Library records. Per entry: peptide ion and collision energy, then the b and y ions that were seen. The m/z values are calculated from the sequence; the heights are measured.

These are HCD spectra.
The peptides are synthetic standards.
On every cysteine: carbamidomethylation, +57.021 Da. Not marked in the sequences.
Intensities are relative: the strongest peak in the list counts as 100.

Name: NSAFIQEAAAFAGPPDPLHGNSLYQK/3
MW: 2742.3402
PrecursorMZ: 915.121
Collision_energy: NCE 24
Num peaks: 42
147.113 5 y1
202.082 54 b2
273.119 91 b3
275.171 6 y2
420.188 69 b4
438.235 7 y3
533.272 29 b5
551.319 2 y4
578.809 11 y10^2
636.323 2 y11^2
638.351 2 y5
661.330 7 b6
684.849 2 y12^2
733.375 72 y13^2
761.886 63 y14^2
790.373 8 b7
797.405 41 y15^2
809.415 11 y7
861.410 10 b8
870.939 46 y16^2
906.457 57 y17^2
932.447 9 b9
941.976 60 y18^2
946.474 5 y8
977.495 73 y19^2
1003.484 10 b10
1042.016 57 y20^2
1097.022 12 b22^2
1106.045 100 y21^2
1150.553 3 b11
1156.611 22 y10
1162.587 80 y22^2
1221.590 5 b12
1236.121 49 y23^2
1271.638 19 y11
1271.640 19 y24^2
1278.611 4 b13
1368.691 3 y12
1465.743 13 y13
1522.765 12 y14
1593.802 7 y15
1740.870 3 y16

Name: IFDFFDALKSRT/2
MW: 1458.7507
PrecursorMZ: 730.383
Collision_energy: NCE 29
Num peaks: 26
261.160 47 b2
276.167 6 y2
338.211 2 y6^2
363.199 40 y3
376.187 92 b3
395.725 4 y7^2
469.259 14 y8^2
491.294 38 y4
523.255 14 b4
542.793 61 y9^2
600.306 78 y10^2
604.378 26 y5
670.324 4 b5
670.854 17 b11^2
673.841 100 y11^2
675.415 51 y6
785.350 5 b6
790.442 63 y7
856.388 6 b7
937.510 59 y8
969.472 2 b8
1084.579 31 y9
1097.567 1 b9
1184.599 1 b10
1199.605 75 y10
1346.674 13 y11

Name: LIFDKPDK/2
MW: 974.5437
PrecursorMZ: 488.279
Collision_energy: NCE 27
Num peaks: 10
147.113 21 y1
227.175 37 b2
359.193 9 y3
375.195 16 y6^2
431.737 17 y7^2
487.287 14 y4
602.314 19 y5
749.383 100 y6
829.445 4 b7
862.467 11 y7

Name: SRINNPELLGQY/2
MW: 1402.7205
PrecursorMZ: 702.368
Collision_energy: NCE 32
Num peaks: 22
182.081 33 y1
244.140 4 b2
310.140 10 y2
341.685 8 b6^2
357.224 2 b3
367.161 8 y3
406.206 19 b7^2
462.749 18 b8^2
471.267 8 b4
480.245 4 y4
519.291 6 b9^2
547.801 2 b10^2
585.310 53 b5
593.329 3 y5
682.363 2 b6
811.406 99 b7
819.425 4 y7
924.490 100 b8
1037.574 63 b9
1047.510 2 y9
1094.595 37 b10
1222.654 10 b11

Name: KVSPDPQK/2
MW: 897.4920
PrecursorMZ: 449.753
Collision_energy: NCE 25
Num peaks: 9
147.113 10 y1
228.171 12 b2
315.203 8 b3
372.224 100 y3
527.282 81 b5
584.304 19 y5
671.336 67 y6
752.394 8 b7
770.404 39 y7

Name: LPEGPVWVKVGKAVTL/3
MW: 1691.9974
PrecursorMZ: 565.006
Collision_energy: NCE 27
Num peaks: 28
132.102 8 y1
211.144 22 b2
233.150 25 y2
332.218 2 y3
340.187 8 b3
344.224 2 y7^2
397.208 3 b4
408.271 9 y8^2
457.805 6 y9^2
531.350 1 y5
550.845 9 y10^2
553.324 5 b10^2
588.372 16 y6
593.329 6 b6
645.882 2 b12^2
648.906 11 y12^2
677.416 54 y13^2
681.401 3 b13^2
687.440 19 y7
730.935 13 b14^2
741.938 79 y14^2
779.409 8 b7
781.459 8 b15^2
790.464 100 y15^2
815.535 16 y8
878.477 9 b8
914.603 5 y9
1100.683 4 y10

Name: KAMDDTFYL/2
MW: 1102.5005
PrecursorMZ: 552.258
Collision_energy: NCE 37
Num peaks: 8
132.102 100 y1
200.139 7 b2
295.165 43 y2
331.180 19 b3
446.207 28 b4
561.234 23 b5
662.281 44 b6
809.350 69 b7

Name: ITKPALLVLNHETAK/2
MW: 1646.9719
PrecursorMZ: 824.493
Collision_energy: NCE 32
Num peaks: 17
147.113 5 y1
215.139 26 b2
319.198 8 y3
343.234 6 b3
448.240 5 y4
585.299 9 y5
624.408 5 b6
653.380 25 y12^2
699.342 12 y6
717.427 30 y13^2
767.951 9 y14^2
812.426 19 y7
911.495 17 y8
1024.579 26 y9
1137.663 10 y10
1208.700 12 y11
1305.753 100 y12

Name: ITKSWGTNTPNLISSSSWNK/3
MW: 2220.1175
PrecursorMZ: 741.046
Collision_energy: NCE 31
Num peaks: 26
147.113 20 y1
215.139 10 b2
261.156 18 y2
430.266 4 b4
447.235 9 y3
495.256 6 b9^2
534.267 13 y4
600.804 7 b11^2
616.345 8 b5
616.817 13 y11^2
621.299 13 y5
657.346 12 b12^2
673.367 3 b6
708.331 33 y6
774.414 4 b7
795.363 100 y7
888.457 11 b8
908.447 50 y8
989.505 15 b9
1004.000 4 y18^2
1021.531 14 y9
1054.524 4 y19^2
1135.574 14 y10
1200.601 11 b11
1232.627 23 y11
1313.685 5 b12

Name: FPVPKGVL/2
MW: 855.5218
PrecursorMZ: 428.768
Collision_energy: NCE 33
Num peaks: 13
132.102 9 y1
231.170 2 y2
245.128 13 b2
257.173 1 y5^2
306.708 1 y6^2
344.197 2 b3
355.234 15 y7^2
416.287 8 y4
513.340 100 y5
612.408 20 y6
626.366 1 b6
709.461 8 y7
725.434 2 b7

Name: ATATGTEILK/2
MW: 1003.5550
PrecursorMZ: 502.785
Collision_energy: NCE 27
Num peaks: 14
147.113 17 y1
173.092 44 b2
244.129 2 b3
260.197 7 y2
345.177 5 b4
373.281 2 y3
381.224 3 y7^2
416.742 3 y8^2
467.266 5 y9^2
603.371 6 y5
660.393 48 y6
761.440 60 y7
832.477 100 y8
933.525 4 y9

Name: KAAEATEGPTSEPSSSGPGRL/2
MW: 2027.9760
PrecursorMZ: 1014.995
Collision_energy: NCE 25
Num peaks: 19
271.176 10 b3
400.219 19 b4
442.277 9 y4
471.256 18 b5
499.299 9 y5
572.304 19 b6
586.331 13 y6
673.363 13 y7
701.346 62 b7
758.368 29 b8
857.448 100 y9
949.448 25 b20^2
950.948 8 y20^2
956.468 12 b10
986.490 15 y10
1073.522 9 y11
1172.543 44 b12
1271.623 21 y13
1328.644 36 y14